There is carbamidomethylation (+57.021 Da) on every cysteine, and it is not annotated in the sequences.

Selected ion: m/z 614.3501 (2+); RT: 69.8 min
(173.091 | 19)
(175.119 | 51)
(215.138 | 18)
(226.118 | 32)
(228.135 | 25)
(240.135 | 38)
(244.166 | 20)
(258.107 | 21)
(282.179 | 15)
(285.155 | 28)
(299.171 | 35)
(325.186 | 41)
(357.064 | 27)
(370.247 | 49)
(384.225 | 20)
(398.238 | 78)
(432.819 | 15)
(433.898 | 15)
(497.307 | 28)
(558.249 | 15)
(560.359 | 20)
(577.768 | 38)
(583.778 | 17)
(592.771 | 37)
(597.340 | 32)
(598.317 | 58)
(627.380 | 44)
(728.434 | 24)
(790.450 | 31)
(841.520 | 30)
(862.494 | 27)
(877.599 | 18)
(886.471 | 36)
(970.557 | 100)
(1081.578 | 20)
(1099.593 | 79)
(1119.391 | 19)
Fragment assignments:
mz,ion
175.119,y1
627.380,y5
728.434,y6
841.520,y7
970.557,y8
1099.593,y9
1081.578,y9-H2O
240.135,b2-H2O
Candidates:
- KEELTPEILR [secure]
Molecular formula: C54H94N14O18 | Calculated mass: 1226.6871 Da | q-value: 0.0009 | Source protein: Carbamoyl phosphate synthase large chain, N-terminal section (carB1, O67869) | Organism: Aquifex aeolicus

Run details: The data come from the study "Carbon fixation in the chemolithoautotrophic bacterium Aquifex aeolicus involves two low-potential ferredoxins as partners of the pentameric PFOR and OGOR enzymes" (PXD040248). The sample was obtained from Aquifex aeolicus. Conditions of this sample: strain: VF5; material: cells; medium: SME mineral medium with thiosulfate under H2/CO2; time: late exponential phase; extract: total protein extract (5% SDS), S-Trap digestion. The peptides come from proteins digested with trypsin. Mass spectrometer Q Exactive, fragmentation HCD.